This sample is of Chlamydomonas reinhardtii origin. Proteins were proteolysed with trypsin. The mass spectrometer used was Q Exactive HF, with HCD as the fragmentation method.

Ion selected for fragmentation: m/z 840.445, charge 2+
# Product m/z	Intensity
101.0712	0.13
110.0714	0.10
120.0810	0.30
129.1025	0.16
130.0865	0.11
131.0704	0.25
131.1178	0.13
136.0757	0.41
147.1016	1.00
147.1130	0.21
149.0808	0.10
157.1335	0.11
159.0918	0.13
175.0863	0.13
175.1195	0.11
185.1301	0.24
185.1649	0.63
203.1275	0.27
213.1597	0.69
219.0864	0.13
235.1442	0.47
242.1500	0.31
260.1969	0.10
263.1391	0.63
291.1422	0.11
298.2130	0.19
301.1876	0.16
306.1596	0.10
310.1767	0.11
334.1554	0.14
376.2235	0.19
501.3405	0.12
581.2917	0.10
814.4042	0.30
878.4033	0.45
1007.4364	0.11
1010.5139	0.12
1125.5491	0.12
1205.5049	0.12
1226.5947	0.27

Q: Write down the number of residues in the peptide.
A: Residue count: 15.

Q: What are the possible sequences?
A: IVIQTDSGSYDLQIK 0.99

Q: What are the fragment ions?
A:
b2: 213.1597
a2: 185.1649
Y immonium: 136.0757
y11: 1226.5947
y1: 147.1130
y1-H2O: 129.1025
Q immonium: 101.0712
y9: 1010.5139
y4: 501.3405
y10: 1125.5491
y1-NH3: 130.0865
y2: 260.1969